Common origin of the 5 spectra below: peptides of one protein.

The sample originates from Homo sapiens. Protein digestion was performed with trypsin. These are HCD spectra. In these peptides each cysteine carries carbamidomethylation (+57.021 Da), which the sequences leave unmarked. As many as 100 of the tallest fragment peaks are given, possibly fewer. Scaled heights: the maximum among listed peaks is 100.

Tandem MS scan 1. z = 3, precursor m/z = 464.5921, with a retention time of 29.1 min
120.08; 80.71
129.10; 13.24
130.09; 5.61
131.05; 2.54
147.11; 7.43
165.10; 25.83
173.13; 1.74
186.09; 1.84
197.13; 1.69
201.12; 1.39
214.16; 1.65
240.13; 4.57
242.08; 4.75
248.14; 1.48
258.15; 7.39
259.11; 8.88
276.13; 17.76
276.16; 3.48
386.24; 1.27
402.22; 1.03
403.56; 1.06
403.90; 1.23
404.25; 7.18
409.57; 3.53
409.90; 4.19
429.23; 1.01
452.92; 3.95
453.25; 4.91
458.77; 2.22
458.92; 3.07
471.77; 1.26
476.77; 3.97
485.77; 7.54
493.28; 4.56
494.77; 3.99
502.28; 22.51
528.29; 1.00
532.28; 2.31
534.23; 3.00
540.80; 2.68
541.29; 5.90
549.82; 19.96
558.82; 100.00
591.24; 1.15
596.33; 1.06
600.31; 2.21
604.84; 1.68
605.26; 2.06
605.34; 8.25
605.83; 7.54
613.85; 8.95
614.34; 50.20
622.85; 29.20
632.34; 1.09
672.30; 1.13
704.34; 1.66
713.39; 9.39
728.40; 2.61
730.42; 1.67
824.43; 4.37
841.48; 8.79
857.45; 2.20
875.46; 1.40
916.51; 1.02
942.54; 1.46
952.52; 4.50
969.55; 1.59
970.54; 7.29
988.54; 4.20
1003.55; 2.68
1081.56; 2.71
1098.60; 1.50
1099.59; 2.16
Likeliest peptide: FQLSLRQDKEK (secure, 99%)
Peak identities:
y1: 147.11
y2: 276.16
y3: 404.25
y6++: 402.22
y7++: 458.77
y8: 1003.55
y8++: 502.28
y9++: 558.82
y10++: 622.85
b2: 276.13
y1-H2O: 129.10
y1-NH3: 130.09
y2-H2O: 258.15
y3-H2O: 386.24
y8-H2O++: 493.28
y10-H2O++: 613.85
b2-NH3: 259.11
b6-NH3: 728.40
b9-NH3: 1099.59
a2: 248.14
precursor-NH3+++: 458.92
LS-CO internal: 173.13
LS internal: 201.12
RQDK internal: 528.29
imm(F): 120.08

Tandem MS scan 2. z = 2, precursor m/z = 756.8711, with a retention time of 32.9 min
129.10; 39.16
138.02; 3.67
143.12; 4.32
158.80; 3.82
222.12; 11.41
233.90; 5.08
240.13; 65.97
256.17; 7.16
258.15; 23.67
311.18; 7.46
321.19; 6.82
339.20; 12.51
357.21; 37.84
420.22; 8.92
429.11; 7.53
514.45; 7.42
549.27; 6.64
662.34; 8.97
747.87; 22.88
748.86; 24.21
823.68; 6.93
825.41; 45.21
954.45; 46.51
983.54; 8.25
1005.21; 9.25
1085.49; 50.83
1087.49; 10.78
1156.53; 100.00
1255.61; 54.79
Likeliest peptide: EKVAMEYLQ[+0.9840]SASR (secure, 99%)
Peak identities:
y4: 420.22
y5: 549.27
y6: 662.34
y7: 825.41
y8: 954.45
y9: 1085.49
y10: 1156.53
y11: 1255.61
b2: 258.15
b3: 357.21
b2-H2O: 240.13
b3-H2O: 339.20
precursor-H2O++: 747.87

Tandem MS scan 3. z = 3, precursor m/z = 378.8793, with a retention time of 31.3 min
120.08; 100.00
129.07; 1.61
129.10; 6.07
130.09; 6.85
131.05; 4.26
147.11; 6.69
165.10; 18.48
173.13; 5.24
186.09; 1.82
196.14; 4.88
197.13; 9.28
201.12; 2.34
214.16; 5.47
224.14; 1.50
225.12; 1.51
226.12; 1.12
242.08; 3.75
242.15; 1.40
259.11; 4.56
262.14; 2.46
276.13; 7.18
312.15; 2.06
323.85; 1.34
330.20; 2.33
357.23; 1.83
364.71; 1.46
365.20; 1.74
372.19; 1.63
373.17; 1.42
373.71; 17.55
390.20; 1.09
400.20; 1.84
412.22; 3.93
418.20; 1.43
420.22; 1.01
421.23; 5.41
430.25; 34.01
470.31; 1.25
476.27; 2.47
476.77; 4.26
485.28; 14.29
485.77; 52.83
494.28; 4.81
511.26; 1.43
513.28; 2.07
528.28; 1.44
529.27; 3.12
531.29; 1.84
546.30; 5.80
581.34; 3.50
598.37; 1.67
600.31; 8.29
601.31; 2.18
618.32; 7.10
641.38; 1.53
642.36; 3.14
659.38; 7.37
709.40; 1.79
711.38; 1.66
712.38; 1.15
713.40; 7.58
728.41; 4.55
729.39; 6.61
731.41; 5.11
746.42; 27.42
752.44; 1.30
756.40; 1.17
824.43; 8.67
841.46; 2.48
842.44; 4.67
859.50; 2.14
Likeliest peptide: FQLSLRQDK (secure, 99%)
Peak identities:
y1: 147.11
y2: 262.14
y3: 390.20
y4: 546.30
y5: 659.38
y5++: 330.20
y6: 746.42
y6++: 373.71
y7: 859.50
y7++: 430.25
y8++: 494.28
b2: 276.13
y1-H2O: 129.10
y1-NH3: 130.09
y3-H2O: 372.19
y4-NH3: 529.27
y5-H2O: 641.38
y5-NH3: 642.36
y6-NH3: 729.39
y6-NH3++: 365.20
y8-H2O++: 485.28
y8-NH3++: 485.77
b2-NH3: 259.11
b6-NH3: 728.41
b6-NH3++: 364.71
LS-CO internal: 173.13
LS internal: 201.12
QL-CO internal: 214.16
QL internal: 242.15
SLR internal: 357.23
RQD internal: 400.20
LSLR internal: 470.31
imm(F): 120.08

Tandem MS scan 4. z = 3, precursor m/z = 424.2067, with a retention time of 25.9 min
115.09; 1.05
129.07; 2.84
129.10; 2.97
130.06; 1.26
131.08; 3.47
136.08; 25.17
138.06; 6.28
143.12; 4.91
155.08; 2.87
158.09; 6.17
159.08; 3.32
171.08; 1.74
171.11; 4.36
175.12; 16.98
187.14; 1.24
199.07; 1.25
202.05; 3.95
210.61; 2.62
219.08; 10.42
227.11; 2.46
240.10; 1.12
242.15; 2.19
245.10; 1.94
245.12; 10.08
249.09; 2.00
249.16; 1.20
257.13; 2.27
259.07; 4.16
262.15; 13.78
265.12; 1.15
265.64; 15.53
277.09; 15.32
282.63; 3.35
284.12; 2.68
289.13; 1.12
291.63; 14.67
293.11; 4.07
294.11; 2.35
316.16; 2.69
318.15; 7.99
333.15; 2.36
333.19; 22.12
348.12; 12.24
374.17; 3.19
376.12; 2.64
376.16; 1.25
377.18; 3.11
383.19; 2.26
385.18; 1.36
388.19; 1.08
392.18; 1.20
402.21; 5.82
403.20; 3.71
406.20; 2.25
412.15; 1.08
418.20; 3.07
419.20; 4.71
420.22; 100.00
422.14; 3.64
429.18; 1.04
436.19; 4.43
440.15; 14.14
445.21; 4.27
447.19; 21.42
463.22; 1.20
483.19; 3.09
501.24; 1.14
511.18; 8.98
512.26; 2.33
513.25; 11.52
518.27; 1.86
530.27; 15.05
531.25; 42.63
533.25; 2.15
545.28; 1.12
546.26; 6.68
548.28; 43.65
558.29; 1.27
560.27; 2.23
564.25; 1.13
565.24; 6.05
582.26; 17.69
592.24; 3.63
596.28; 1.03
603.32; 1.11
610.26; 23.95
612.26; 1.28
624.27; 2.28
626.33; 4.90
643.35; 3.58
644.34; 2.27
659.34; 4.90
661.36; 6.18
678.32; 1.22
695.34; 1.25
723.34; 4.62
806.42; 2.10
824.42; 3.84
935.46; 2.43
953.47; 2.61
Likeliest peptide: VAM[+15.9949]EYLQSASR (secure, 99%)
Peak identities:
y1: 175.12
y2: 262.15
y3: 333.19
y4: 420.22
y4++: 210.61
y5: 548.28
y6: 661.36
y7: 824.42
y8: 953.47
b2: 171.11
b3: 318.15
b4: 447.19
b5: 610.26
b6: 723.34
y1-NH3: 158.09
y2-NH3: 245.12
y3-NH3: 316.16
y4-H2O: 402.21
y4-NH3: 403.20
y5-H2O: 530.27
y5-NH3: 531.25
y5-H2O++: 265.64
y6-H2O: 643.35
y7-H2O: 806.42
y8-H2O: 935.46
b4-CH4SO: 383.19
b4-H2O: 429.18
b5-CH4SO: 546.26
b5-H2O: 592.24
b6-CH4SO: 659.34
a2: 143.12
a4: 419.20
a5: 582.26
a6: 695.34
precursor-H2O+++: 418.20
SA-CO internal: 131.08
SA internal: 159.08
AM[+15.9949] internal: 219.08
LQ internal: 242.15
M[+15.9949]E-CO internal: 249.09
M[+15.9949]E-H2O internal: 259.07
EY-CO internal: 265.12
M[+15.9949]E internal: 277.09
EY internal: 293.11
AM[+15.9949]E internal: 348.12
QSAS internal: 374.17
M[+15.9949]EY-H2O internal: 422.14
M[+15.9949]EY internal: 440.15
AM[+15.9949]EY internal: 511.18
imm(Y): 136.08

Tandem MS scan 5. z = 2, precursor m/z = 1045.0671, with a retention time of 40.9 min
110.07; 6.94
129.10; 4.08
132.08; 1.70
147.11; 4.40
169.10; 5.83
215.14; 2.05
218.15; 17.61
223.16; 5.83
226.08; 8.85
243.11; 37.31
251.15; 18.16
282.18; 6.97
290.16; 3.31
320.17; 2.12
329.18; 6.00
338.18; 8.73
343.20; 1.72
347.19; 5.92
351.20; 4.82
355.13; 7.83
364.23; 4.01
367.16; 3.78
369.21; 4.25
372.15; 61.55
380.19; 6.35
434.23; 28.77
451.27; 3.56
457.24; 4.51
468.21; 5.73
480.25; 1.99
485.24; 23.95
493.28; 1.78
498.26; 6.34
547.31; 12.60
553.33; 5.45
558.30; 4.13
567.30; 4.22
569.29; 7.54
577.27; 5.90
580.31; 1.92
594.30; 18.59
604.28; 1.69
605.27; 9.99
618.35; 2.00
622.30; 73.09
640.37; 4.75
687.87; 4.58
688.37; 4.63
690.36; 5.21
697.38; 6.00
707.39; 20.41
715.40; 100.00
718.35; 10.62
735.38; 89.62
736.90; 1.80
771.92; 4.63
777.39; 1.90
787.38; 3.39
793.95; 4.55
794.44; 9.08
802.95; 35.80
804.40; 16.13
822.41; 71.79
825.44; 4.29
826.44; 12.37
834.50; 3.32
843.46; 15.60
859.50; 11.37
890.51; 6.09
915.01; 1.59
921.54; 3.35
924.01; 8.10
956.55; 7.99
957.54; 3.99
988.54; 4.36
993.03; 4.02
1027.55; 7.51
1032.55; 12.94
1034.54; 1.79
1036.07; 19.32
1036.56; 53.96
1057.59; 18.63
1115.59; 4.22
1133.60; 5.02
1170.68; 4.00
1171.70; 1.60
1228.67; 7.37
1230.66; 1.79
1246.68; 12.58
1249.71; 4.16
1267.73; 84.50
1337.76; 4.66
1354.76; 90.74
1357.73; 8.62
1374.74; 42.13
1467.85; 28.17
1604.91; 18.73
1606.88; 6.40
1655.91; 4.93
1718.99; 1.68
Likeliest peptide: NQEIHLSPITLQPALSEAK (secure, 99%)
Peak identities:
y1: 147.11
y2: 218.15
y3: 347.19
y4: 434.23
y5: 547.31
y6: 618.35
y7: 715.40
y8: 843.46
y9: 956.55
y10: 1057.59
y11: 1170.68
y12: 1267.73
y13: 1354.76
y14: 1467.85
y15: 1604.91
y15++: 802.95
y16++: 859.50
y17++: 924.01
b2: 243.11
b3: 372.15
b4: 485.24
b5: 622.30
b6: 735.38
b7: 822.41
b9: 1032.55
b10: 1133.60
b10++: 567.30
b11: 1246.68
b12: 1374.74
b12++: 687.87
b14++: 771.92
b15: 1655.91
y1-H2O: 129.10
y3-H2O: 329.18
y8-H2O: 825.44
y8-NH3: 826.44
y12-H2O: 1249.71
y15-H2O++: 793.95
y15-NH3++: 794.44
y17-H2O++: 915.01
b2-NH3: 226.08
b3-NH3: 355.13
b4-NH3: 468.21
b5-H2O: 604.28
b5-NH3: 605.27
b6-NH3: 718.35
b7-H2O: 804.40
b10-H2O: 1115.59
b10-H2O++: 558.30
b11-H2O: 1228.67
a4: 457.24
a5: 594.30
a6: 707.39
precursor-H2O++: 1036.07
precursor-NH3++: 1036.56
PA internal: 169.10
IT internal: 215.14
IH-CO internal: 223.16
IH internal: 251.15
PAL internal: 282.18
HLS-H2O internal: 320.17
HLS internal: 338.18
TLQ internal: 343.20
IHL internal: 364.23
PALS internal: 369.21
EIH internal: 380.19
IHLS internal: 451.27
EIHL internal: 493.28
PALSE internal: 498.26
PITLQ internal: 553.33
PALSEA internal: 569.29
imm(H): 110.07
b12++ 13C: 688.37

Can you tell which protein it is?
Receptor-type tyrosine-protein phosphatase R (PTPRR, Q15256).

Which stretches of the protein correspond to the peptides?
FQLSLRQDK (255-263), FQLSLRQDKEK (255-265), NQEIHLSPITLQPALSEAK (266-284), EKVAMEYLQSASR (364-376), VAMEYLQSASR (366-376).

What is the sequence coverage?
7% (43 of 657 residues).